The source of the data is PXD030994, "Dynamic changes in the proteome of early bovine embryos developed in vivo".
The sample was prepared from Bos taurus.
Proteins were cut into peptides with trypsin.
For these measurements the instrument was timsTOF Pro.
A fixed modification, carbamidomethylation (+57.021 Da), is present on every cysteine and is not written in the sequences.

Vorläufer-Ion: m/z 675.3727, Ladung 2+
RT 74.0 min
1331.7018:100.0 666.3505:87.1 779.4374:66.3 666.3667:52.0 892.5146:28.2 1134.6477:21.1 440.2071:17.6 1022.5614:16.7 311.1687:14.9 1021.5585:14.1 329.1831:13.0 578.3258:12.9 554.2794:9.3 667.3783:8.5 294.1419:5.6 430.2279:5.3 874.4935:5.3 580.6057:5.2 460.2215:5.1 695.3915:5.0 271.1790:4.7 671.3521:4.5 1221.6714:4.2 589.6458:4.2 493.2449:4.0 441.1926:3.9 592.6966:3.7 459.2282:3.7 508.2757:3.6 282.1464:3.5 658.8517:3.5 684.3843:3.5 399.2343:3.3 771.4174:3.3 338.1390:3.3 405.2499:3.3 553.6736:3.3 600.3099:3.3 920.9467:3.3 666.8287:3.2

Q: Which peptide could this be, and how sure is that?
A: QSLEIISQYLR - 99%

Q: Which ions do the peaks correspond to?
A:
- y5, 666.3505
- y6, 779.4374
- precursor-H2O²⁺, 666.3667
- y7, 892.5146
- y9, 1134.6477
- b4-H2O, 440.2071
- y8 isotope, 1022.5614
- b3-H2O, 311.1687
- y8, 1021.5585
- b3, 329.1831
- b5-NH3, 554.2794
- y7-H2O, 874.4935
- y10, 1221.6714
- b4-NH3, 441.1926
- b6, 684.3843
- b7, 771.4174

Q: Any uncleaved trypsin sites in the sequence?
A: No.